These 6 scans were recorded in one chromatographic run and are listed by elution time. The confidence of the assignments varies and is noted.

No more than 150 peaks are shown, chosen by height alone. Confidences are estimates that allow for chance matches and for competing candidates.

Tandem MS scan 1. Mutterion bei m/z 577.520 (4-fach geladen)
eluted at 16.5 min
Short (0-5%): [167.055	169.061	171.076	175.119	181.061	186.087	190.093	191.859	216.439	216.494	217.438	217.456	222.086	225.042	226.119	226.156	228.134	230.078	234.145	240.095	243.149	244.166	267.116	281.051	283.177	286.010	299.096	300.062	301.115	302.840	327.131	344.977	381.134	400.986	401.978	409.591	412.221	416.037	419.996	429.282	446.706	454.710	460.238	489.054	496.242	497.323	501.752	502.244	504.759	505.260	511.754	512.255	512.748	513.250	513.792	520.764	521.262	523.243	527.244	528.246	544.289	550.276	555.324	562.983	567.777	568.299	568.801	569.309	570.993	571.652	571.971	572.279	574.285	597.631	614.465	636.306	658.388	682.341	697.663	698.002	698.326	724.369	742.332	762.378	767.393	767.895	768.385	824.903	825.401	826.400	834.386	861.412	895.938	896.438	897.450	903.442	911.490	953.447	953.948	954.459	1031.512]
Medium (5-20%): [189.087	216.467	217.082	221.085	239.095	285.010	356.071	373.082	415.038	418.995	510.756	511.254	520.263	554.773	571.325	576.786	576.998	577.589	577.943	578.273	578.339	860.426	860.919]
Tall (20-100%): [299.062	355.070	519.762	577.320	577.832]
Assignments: 234.145 is y2; 460.238 is y4; 903.442 is y8; 767.393 is y14(2+); 824.903 is y15(2+); 550.276 is y15(3+); 860.426 is y16(2+); 895.938 is y17(2+); 597.631 is y17(3+); 953.447 is y18(2+); 697.663 is y20(3+); 217.082 is b2; 572.279 is y10-NH3(2+); 189.087 is a2; 190.093 is a2+i; 698.002 is y20(3+)+i; 767.895 is y14(2+)+i; 825.401 is y15(2+)+i; 896.438 is y17(2+)+i; 953.948 is y18(2+)+i
Candidates, best first: {"SEANDAADSSAKEKGEEKPESK": "very likely, 90%"}
Taxon: Mus musculus; Precursor neutral mass: 2306.051 Da

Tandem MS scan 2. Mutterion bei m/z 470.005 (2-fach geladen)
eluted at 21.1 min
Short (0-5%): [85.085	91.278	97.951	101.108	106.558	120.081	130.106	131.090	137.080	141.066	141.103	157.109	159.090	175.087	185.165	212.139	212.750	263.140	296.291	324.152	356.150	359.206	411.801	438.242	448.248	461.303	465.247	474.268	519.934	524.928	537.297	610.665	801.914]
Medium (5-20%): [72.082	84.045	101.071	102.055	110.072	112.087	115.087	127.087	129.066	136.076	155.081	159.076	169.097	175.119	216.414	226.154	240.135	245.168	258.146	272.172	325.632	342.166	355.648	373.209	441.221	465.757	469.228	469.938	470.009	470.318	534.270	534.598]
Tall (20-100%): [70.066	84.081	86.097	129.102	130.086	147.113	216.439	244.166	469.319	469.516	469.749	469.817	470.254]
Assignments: none made
Candidates, best first: unassigned
Precursor neutral mass: 937.995 Da

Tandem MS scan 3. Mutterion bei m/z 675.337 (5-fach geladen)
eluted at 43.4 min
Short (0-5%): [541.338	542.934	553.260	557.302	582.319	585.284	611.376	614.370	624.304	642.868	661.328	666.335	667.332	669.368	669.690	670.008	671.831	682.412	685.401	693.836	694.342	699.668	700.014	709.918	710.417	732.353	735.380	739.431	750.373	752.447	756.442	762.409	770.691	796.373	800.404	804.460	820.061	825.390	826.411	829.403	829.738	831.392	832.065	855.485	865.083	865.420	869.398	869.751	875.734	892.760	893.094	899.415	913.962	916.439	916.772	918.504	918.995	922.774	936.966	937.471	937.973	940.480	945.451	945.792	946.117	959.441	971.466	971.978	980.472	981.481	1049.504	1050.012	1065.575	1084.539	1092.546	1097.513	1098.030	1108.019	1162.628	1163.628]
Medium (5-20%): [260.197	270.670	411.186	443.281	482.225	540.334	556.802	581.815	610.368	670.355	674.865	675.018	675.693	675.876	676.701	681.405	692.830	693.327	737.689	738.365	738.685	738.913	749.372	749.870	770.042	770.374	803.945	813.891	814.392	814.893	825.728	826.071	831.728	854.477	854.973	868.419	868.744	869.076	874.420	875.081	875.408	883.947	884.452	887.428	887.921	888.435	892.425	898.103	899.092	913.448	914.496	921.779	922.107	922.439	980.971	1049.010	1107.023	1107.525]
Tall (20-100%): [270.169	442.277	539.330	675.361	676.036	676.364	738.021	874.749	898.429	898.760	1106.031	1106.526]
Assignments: 442.277 is y4; 539.330 is y5; 270.169 is y5(2+); 610.368 is y6; 681.405 is y7; 752.447 is y8; 1065.575 is y11; 1162.628 is y12; 581.815 is y12(2+); 800.404 is y16(2+); 692.830 is b14(2+); 749.372 is b15(2+); 813.891 is b16(2+); 542.934 is b16(3+); 887.428 is b17(2+); 936.966 is b18(2+); 980.472 is b19(2+); 1049.010 is b20(2+); 699.668 is b20(3+); 1106.031 is b21(2+); 737.689 is b21(3+); 770.042 is b22(3+); 831.392 is b24(3+); 874.420 is b25(3+); 898.103 is b26(3+); 921.779 is b27(3+); 945.451 is b28(3+); 971.466 is b19-H2O(2+); 1097.513 is b21-NH3(2+); 411.186 is PPSE internal; 482.225 is PPSEA internal; 553.260 is PPSEAA internal; 270.670 is y5(2+)+i; 443.281 is y4+i; 540.334 is y5+i; 541.338 is y5+2i; 582.319 is y12(2+)+i; 611.376 is y6+i; 682.412 is y7+i; 693.327 is b14(2+)+i; 738.021 is b21(3+)+i; 749.870 is b15(2+)+i; 750.373 is b15(2+)+2i; 770.374 is b22(3+)+i; 814.392 is b16(2+)+i; 814.893 is b16(2+)+2i; 831.728 is b24(3+)+i; 832.065 is b24(3+)+2i; 874.749 is b25(3+)+i; 875.081 is b25(3+)+2i; 875.408 is b25(3+)+3i; 922.107 is b27(3+)+i; 922.439 is b27(3+)+2i; 922.774 is b27(3+)+3i; 937.471 is b18(2+)+i; 937.973 is b18(2+)+2i; 945.792 is b28(3+)+i; 980.971 is b19(2+)+i; 981.481 is b19(2+)+2i; 1049.504 is b20(2+)+i; 1050.012 is b20(2+)+2i; 1106.526 is b21(2+)+i; 1107.023 is b21(2+)+2i; 1107.525 is b21(2+)+3i; 1163.628 is y12+i
Candidates, best first: {"NHRVSAGRGSMSSGLEFVSHNPPSEAAAPPVAR": "near certain, 99%"}
Taxon: Mus musculus; Precursor neutral mass: 3371.649 Da

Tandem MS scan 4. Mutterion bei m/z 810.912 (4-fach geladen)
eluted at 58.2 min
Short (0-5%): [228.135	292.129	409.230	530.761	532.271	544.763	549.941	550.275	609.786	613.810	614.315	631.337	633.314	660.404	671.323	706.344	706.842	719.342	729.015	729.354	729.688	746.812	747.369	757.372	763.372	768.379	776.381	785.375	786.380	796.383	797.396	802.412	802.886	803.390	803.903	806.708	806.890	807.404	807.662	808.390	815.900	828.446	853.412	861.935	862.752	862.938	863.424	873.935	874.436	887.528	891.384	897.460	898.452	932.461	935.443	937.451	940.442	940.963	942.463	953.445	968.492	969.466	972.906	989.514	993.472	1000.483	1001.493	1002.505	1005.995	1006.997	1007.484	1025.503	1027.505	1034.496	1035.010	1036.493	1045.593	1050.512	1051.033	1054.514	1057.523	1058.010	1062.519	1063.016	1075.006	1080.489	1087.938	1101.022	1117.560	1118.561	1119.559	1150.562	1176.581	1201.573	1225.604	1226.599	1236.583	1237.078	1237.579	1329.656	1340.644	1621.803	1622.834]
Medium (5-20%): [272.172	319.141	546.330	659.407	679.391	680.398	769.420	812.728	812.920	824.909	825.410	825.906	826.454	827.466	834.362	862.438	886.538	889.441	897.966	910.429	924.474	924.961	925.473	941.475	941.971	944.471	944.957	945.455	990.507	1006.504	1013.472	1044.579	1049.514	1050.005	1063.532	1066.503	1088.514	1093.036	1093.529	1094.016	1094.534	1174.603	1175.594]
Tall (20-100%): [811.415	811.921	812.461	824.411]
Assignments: none made
Candidates, best first: unknown
Precursor neutral mass: 3239.619 Da

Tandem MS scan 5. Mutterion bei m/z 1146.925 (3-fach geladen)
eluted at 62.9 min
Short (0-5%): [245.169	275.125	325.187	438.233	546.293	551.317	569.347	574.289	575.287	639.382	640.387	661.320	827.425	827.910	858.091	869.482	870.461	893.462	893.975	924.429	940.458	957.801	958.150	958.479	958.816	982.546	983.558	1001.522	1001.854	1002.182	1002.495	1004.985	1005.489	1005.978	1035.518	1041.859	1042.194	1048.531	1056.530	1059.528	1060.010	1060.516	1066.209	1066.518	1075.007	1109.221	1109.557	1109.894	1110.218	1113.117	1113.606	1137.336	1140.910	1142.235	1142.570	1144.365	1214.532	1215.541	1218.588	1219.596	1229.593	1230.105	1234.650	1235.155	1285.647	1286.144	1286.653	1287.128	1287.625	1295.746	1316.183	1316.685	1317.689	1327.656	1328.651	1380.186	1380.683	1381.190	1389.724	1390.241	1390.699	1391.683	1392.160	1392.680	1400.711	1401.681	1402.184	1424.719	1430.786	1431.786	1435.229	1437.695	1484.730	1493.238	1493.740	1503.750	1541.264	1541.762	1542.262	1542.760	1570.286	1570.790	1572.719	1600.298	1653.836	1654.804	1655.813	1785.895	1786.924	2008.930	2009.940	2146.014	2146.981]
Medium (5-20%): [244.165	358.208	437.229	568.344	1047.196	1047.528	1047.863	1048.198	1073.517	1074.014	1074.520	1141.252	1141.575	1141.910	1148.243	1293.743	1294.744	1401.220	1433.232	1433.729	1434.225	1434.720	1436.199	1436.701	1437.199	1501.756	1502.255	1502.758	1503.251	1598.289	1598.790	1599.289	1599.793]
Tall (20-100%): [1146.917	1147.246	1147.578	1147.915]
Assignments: 244.165 is y2; 358.208 is y3; 568.344 is y5; 639.382 is y6; 869.482 is y8; 982.546 is y9; 1293.743 is y12; 1430.786 is y13; 893.462 is y16(2+); 1113.117 is y20(2+); 1234.650 is y22(2+); 1316.183 is y23(2+); 1389.724 is y24(2+); 1433.232 is y25(2+); 1501.756 is y26(2+); 1570.286 is y27(2+); 1047.196 is y27(3+); 1109.221 is y28(3+); 437.229 is b3; 574.289 is b4; 661.320 is b5; 1214.532 is b9; 1653.836 is b13; 827.425 is b13(2+); 940.458 is b15(2+); 2008.930 is b16; 1004.985 is b16(2+); 2146.014 is b17; 1073.517 is b17(2+); 1285.647 is b21(2+); 1400.711 is b23(2+); 1436.199 is b24(2+); 1484.730 is b25(2+); 1541.264 is b26(2+); 1598.289 is b27(2+); 551.317 is y5-NH3; 1424.719 is y25-NH3(2+); 1493.238 is y26-NH3(2+); 1654.804 is y28-NH3(2+); 1327.656 is b22-NH3(2+); 1391.683 is b23-H2O(2+); 1392.160 is b23-NH3(2+); 546.293 is a4; 1140.910 is precursor-H2O(3+); 1141.252 is precursor-NH3(3+); 1146.917 is precursor(3+); 275.125 is HH internal; 325.187 is PLN internal; 245.169 is y2+i; 438.233 is b3+i; 569.347 is y5+i; 575.287 is b4+i; 640.387 is y6+i; 983.558 is y9+i; 1005.489 is b16(2+)+i; 1047.528 is y27(3+)+i; 1047.863 is y27(3+)+2i; 1048.198 is y27(3+)+3i; 1074.014 is b17(2+)+i; 1074.520 is b17(2+)+2i; 1109.557 is y28(3+)+i; 1109.894 is y28(3+)+2i; 1110.218 is y28(3+)+3i; 1147.246 is precursor(3+)+i; 1147.578 is precursor(3+)+2i; 1147.915 is precursor(3+)+3i; 1215.541 is b9+i; 1235.155 is y22(2+)+i; 1286.144 is b21(2+)+i; 1286.653 is b21(2+)+2i; 1294.744 is y12+i; 1295.746 is y12+2i; 1316.685 is y23(2+)+i; 1401.220 is b23(2+)+i; 1431.786 is y13+i; 1433.729 is y25(2+)+i; 1434.225 is y25(2+)+2i; 1434.720 is y25(2+)+3i; 1436.701 is b24(2+)+i; 1437.199 is b24(2+)+2i; 1437.695 is b24(2+)+3i; 1493.740 is y26-NH3(2+)+i; 1502.255 is y26(2+)+i; 1502.758 is y26(2+)+2i; 1503.251 is y26(2+)+3i; 1541.762 is b26(2+)+i; 1542.262 is b26(2+)+2i; 1542.760 is b26(2+)+3i; 1570.790 is y27(2+)+i; 1598.790 is b27(2+)+i; 1599.289 is b27(2+)+2i; 1599.793 is b27(2+)+3i; 2009.940 is b16+i
Candidates, best first: {"IWHHSFYNELRVAPEEHPTLLTEAPLNPK": "near certain, 99%"}
Precursor neutral mass: 3437.753 Da

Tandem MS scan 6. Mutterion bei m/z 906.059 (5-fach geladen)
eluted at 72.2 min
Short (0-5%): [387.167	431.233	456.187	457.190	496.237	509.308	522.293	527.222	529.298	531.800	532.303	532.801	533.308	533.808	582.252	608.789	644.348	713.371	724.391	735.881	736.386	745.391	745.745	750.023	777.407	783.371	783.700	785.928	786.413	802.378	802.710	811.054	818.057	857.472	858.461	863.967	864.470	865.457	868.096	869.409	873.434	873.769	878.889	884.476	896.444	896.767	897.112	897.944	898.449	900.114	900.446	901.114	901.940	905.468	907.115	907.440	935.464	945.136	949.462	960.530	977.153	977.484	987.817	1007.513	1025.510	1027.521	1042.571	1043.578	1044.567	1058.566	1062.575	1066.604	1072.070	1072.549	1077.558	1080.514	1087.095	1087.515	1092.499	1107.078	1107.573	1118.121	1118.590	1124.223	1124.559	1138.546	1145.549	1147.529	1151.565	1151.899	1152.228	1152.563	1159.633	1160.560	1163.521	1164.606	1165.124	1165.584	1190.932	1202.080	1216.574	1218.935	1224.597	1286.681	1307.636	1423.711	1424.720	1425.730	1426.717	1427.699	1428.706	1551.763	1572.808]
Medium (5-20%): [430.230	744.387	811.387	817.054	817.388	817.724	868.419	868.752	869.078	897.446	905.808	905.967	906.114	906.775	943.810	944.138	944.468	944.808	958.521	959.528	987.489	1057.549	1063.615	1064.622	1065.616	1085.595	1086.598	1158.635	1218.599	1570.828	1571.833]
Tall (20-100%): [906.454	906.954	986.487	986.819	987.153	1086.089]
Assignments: none made
Candidates, best first: unassigned
Precursor neutral mass: 4525.259 Da

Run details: The sample derives from Mus musculus. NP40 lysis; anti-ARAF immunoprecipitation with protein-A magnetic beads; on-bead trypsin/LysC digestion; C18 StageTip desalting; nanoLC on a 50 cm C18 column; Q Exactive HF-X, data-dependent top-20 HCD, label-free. Experimental condition: strain: NRAS-mutated mouse melanoma cells; material: cultured melanoma cells; medium: HAM F-12 with 10% fetal bovine serum; extract: anti-ARAF immunoprecipitation, on-bead tryptic digest. The digestion used trypsin. Tandem mass spectra were obtained on Q Exactive HF-X by means of HCD fragmentation.